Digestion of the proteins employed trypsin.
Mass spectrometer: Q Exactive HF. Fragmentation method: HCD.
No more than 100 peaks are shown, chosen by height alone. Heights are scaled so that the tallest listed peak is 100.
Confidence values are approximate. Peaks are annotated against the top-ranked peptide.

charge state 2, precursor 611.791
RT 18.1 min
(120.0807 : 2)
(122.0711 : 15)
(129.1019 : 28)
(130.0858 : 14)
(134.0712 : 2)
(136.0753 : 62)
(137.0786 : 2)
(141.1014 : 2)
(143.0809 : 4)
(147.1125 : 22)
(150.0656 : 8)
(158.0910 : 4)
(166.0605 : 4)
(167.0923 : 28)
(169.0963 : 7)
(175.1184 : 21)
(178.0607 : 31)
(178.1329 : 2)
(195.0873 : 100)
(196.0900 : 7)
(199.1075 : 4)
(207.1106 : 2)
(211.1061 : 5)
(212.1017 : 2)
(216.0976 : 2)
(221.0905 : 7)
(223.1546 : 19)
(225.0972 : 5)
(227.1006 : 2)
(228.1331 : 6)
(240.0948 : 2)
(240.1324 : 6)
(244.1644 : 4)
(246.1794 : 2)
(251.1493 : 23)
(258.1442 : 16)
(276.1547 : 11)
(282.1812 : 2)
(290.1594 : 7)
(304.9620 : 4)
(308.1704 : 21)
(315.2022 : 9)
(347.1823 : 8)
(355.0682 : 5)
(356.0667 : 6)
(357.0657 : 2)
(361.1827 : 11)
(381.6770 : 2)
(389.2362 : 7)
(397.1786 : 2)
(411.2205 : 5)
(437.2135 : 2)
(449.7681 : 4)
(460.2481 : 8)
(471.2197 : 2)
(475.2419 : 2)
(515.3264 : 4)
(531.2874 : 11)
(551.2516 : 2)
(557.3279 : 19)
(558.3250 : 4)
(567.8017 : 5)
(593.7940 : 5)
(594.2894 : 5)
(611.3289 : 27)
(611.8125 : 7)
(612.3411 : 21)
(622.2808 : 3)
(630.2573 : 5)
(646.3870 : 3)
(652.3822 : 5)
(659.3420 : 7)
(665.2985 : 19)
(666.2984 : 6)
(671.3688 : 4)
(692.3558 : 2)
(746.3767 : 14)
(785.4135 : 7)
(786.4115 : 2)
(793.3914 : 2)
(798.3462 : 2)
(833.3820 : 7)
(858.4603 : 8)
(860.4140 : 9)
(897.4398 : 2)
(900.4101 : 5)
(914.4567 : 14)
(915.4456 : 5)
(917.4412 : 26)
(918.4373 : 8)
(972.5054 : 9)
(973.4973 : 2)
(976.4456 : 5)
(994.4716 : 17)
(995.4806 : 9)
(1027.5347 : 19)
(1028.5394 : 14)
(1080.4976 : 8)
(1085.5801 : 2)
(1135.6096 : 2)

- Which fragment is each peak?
  imm(Y): 136.0753
imm(Y) iso1: 137.0786
b2: 143.0809
y1-NH3: 158.0910
y1: 175.1184
internal AVG: 228.1331
y3: 361.1827
y4: 460.2481
y5: 531.2874
y6: 659.3420
y7: 746.3767
y8: 860.4140
y9-NH3: 900.4101
y9: 917.4412
y9 iso1: 918.4373
y10: 1080.4976

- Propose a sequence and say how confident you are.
  AAYGNSQAVGER (prob. 99%)

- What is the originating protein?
  Probable JmjC domain-containing histone demethylation protein 2C (Jmjd1c, Q69ZK6), residues 479 to 490.

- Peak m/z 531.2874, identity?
  Peak m/z 531.2874 -> y5: the last 5 residues (AVGER), charge 1+.

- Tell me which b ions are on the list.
  b2.

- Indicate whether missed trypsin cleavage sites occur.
  No site was missed.